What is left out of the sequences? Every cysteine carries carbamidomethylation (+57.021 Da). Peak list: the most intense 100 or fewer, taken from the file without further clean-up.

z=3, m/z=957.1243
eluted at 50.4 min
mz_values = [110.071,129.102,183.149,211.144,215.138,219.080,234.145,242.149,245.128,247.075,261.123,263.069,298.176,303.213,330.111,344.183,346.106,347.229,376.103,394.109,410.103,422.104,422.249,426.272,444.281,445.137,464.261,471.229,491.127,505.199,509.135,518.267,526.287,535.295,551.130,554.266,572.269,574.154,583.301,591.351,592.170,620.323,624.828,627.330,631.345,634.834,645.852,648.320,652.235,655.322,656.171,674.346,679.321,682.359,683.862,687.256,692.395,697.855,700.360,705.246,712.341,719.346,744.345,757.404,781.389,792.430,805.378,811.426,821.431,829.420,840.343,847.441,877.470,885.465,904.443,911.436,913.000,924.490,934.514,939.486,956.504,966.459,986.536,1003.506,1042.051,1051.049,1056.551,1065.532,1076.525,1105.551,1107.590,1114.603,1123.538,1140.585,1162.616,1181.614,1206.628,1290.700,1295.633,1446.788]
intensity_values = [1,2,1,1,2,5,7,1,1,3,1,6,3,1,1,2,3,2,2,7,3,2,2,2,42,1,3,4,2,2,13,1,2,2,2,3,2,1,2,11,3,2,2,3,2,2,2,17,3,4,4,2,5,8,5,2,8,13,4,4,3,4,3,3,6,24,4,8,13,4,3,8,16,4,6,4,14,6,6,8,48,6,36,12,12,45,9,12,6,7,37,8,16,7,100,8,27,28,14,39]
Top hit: DM(+15.99)MDM(+15.99)LEFAGLHGVKPMIETFPLSK (0.50); DMM(+15.99)DM(+15.99)LEFAGLHGVKPMIETFPLSK (0.45)
Explained peaks (first sequence): 110.071 (imm H); 129.102 (y1-H2O); 183.149 (PL-CO internal); 211.144 (PL internal); 219.080 (MD-CO internal); 234.145 (y2); 242.149 (AGL internal); 245.128 (MI internal); 247.075 (MD internal); 261.123 (M(+15.99)L internal); 263.069 (b2); 298.176 (PLS internal); 330.111 (b3-CH4SO); 347.229 (y3); 376.103 (b3-H2O); 394.109 (b3); 422.249 (HGVK internal); 426.272 (y4-H2O); 444.281 (y4); 445.137 (b4-CH4SO); 491.127 (b4-H2O); 509.135 (b4); 572.269 (PMIET internal); 591.351 (y5); 592.170 (b5-CH4SO); 645.852 (y11++); 656.171 (b5); 692.395 (y6); 792.430 (y14++); 821.431 (y7); 877.470 (y16++); 913.000 (y17++); 934.514 (y8); 986.536 (y18++); 1042.051 (y19-H2O++); 1051.049 (y19++); 1107.590 (y20++); 1162.616 (y10); 1290.700 (y11); 1295.633 (y23-NH3++); 1446.788 (y13)

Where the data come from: Sample from Polytomella sp. SAG 198.80. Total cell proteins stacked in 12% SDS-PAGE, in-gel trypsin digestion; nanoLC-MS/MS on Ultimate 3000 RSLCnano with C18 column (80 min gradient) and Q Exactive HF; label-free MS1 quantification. Conditions of this sample: strain: SAG 198.80; material: cells; medium: HBP medium with butyrate (1 gC/L); time: exponential growth phase. The proteins underwent trypsin digestion. The data come from Q Exactive HF.